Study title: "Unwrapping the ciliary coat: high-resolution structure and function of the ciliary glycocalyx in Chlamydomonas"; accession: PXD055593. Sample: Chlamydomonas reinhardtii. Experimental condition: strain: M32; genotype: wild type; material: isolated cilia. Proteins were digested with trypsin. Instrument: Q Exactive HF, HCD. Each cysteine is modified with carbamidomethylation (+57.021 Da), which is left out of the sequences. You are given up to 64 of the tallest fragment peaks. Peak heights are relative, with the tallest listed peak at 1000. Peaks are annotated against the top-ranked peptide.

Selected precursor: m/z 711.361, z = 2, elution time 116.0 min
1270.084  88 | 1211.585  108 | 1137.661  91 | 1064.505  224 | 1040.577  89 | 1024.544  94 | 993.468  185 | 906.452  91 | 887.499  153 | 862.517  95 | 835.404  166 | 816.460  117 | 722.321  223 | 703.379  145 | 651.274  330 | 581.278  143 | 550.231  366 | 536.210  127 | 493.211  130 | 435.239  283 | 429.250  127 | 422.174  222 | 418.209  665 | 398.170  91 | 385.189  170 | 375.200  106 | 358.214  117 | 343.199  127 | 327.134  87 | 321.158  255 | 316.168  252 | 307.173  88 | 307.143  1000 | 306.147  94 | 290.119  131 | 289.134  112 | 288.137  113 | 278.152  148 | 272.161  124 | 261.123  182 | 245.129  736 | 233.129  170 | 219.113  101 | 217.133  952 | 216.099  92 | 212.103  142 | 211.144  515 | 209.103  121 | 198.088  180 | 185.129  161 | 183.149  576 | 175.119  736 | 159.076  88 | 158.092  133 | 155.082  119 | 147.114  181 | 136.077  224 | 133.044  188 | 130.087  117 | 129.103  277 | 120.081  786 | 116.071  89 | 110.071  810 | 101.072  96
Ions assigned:
147.114 → y1 +K
307.143 → y2 +C
422.174 → y3 +D
493.211 → y4 +A
550.231 → y5 +G
651.274 → y6 +T
722.321 → y7 +A
835.404 → y8 +L
418.209 → y8++
906.452 → y9 +A
993.468 → y10 +S
1064.505 → y11 +A
1211.585 → y12 +F
211.144 → b2 +LP
358.214 → b3 +F
429.250 → b4 +A
129.103 → y1-H2O
130.087 → y1-NH3
289.134 → y2-H2O
290.119 → y2-NH3
183.149 → a2
159.076 → internal AS
185.129 → internal AL
217.133 → internal PF-CO
219.113 → internal FA
245.129 → internal PF
272.161 → internal SAL
288.137 → internal FAS-H2O
306.147 → internal FAS
316.168 → internal PFA
343.199 → internal ASAL
120.081 → imm F
133.044 → imm C(cam)
Leading candidate: LPFASALATGADCK
Match probability: 99%
Also possible: none close
PTMs: only the fixed ones
Molecular formula: C62H100N16O20S
Intensity explained: 64%
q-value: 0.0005